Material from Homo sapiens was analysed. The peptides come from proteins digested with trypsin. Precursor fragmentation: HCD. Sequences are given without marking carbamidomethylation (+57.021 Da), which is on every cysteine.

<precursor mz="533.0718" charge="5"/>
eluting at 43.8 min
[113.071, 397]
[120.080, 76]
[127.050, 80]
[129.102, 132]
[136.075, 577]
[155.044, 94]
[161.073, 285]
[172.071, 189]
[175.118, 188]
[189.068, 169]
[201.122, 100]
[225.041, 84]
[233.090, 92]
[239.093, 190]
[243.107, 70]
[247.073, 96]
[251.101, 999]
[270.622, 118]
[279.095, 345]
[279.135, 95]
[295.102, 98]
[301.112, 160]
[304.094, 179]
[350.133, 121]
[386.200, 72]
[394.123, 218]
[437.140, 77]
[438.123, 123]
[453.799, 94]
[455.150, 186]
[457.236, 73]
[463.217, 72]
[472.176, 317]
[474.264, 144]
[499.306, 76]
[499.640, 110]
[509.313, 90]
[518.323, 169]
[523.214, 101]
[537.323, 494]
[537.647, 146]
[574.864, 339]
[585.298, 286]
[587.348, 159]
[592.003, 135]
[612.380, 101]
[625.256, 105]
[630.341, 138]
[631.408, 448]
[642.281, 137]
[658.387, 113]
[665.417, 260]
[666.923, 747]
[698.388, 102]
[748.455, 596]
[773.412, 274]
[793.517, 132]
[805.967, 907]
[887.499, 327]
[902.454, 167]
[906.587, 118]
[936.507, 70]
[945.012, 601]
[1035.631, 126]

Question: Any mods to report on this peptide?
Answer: Negative.

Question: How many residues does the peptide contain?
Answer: Number of residues: 23.

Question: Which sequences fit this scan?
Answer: GNANDIGMDYDYALLELKKPHKR
Confidence: near certain, 99%
Also possible: n/a

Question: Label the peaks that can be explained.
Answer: 175.118 is y1+ | 537.323 is y4+ | 665.417 is y5+ | 793.517 is y6+ | 906.587 is y7+ | 453.799 is y7++ | 1035.631 is y8+ | 518.323 is y8++ | 574.864 is y9++ | 631.408 is y10++ | 666.923 is y11++ | 748.455 is y12++ | 499.306 is y12+++ | 805.967 is y13++ | 537.647 is y13+++ | 887.499 is y14++ | 592.003 is y14+++ | 945.012 is y15++ | 630.341 is y15+++ | 172.071 is b2+ | 243.107 is b3+ | 472.176 is b5+ | 642.281 is b7+ | 509.313 is y8-H2O++ | 936.507 is y15-NH3++ | 155.044 is b2-NH3+ | 455.150 is b5-NH3+ | 625.256 is b7-NH3+ | 161.073 is int GM-CO | 189.068 is int GM | 247.073 is int MD | 251.101 is int DY-CO | 279.095 is int DY | 301.112 is int AND | 304.094 is int GMD | 350.133 is int DYA | 394.123 is int DYD | 463.217 is int DYAL | 136.075 is immonium Y | 499.640 is y12+++ isotope

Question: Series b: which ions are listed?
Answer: b2, b3, b5 and b7.